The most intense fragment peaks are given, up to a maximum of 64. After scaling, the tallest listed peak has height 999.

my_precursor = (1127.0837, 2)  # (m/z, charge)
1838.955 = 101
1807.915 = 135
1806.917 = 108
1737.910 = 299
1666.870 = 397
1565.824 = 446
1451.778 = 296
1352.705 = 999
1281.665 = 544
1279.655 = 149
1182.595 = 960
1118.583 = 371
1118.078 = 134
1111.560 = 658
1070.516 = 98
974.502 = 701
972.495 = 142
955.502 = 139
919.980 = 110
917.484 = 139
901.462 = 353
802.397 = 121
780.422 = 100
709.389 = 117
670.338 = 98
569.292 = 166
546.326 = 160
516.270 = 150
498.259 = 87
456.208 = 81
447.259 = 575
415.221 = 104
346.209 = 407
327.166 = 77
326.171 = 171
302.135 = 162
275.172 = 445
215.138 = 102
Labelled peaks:
b2 215.138
y3 275.172
internal-TEA 302.135
b3-H2O 326.171
y4 346.209
b4 415.221
y5 447.259
b5-H2O 498.259
b5 516.270
y6 546.326
b6-H2O 569.292
b7-H2O 670.338
y7 709.389
y8 780.422
b8 802.397
b9 901.462
y9 917.484
y19++ 919.980
y20++ 955.502
b10 972.495
y10 974.502
y11 1111.560
prec-H2O++ 1118.078
prec-NH3++ 1118.583
y12 1182.595
b13 1279.655
y13 1281.665
y14 1352.705
y15 1451.778
y16 1565.824
y17 1666.870
y18 1737.910
b18 1806.917
b18 M+1 1807.915
y19 1838.955
Peptide call: LTEATATNVAVAHGHAYVTAGAK
Confidence: 99%
Chemical formula: C98H157N29O32 | Precursor error: -0.9 ppm | Intensity explained: 98% | Cleavages seen: 19 of 22 | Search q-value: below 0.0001 | Observed mass: 2252.153 Da | Order not fixed by the main ion series: L1-T2, G21-K23

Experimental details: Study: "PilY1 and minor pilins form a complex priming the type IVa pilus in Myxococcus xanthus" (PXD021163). The analysed material came from Myxococcus xanthus DK 1622. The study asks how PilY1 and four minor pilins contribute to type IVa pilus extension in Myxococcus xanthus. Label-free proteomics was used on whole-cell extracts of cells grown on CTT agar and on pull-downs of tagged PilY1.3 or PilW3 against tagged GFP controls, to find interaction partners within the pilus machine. Recorded for this sample: strain: DK1622 derivative. The protein sample was treated with trypsin for digestion. Tandem mass spectra were obtained on Q Exactive.